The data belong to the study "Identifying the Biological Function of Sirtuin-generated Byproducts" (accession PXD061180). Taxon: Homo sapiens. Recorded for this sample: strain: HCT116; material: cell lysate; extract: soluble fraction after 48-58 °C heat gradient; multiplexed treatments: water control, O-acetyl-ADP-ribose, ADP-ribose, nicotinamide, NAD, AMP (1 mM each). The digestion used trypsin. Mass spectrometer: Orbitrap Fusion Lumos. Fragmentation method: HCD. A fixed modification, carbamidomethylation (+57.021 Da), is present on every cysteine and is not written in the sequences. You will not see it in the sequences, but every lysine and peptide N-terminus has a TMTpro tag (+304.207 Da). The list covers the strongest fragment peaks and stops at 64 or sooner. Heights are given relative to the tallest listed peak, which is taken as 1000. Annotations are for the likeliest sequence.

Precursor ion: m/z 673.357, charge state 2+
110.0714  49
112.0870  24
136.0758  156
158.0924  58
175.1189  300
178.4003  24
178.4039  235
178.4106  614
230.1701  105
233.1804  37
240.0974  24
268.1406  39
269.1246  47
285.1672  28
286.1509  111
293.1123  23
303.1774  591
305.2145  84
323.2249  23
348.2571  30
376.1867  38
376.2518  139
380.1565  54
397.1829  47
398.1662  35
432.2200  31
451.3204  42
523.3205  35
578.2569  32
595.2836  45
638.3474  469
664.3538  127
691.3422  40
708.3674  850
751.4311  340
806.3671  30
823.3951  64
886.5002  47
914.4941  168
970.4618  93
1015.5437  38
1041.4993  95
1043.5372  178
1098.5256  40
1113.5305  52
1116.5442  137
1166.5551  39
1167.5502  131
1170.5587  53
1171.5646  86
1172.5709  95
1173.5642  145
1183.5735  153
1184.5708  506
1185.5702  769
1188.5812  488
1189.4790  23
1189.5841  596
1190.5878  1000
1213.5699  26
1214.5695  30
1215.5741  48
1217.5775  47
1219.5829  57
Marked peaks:
175.1189 → y1 +R
303.1774 → y2 +Q
432.2200 → y3 +E
595.2836 → y4 +Y
708.3674 → y5 +L
823.3951 → y6 +D
970.4618 → y7 +F
376.2518 → b1 +A
523.3205 → b2 +F
638.3474 → b3 +D
751.4311 → b4 +L
914.4941 → b5 +Y
1043.5372 → b6 +E
158.0924 → y1-NH3
285.1672 → y2-H2O
286.1509 → y2-NH3
578.2569 → y4-NH3
691.3422 → y5-NH3
806.3671 → y6-NH3
348.2571 → a1
886.5002 → a5
1015.5437 → a6
664.3538 → precursor-H2O++
376.1867 → int(FDL)
112.0870 → imm R-NH3
136.0758 → imm Y
305.2145 → intact tag
Best match: AFDLYEQR (confidence 0.99)
PTMs: only the fixed ones
Elemental formula: C55[13C]7H93N13[15N]2O18
Bond coverage: 7 of 7
Protein match: Serine/threonine-protein kinase tousled-like 1 (TLK1, Q9UKI8)
Protein positions: 473-480
Taxon: Homo sapiens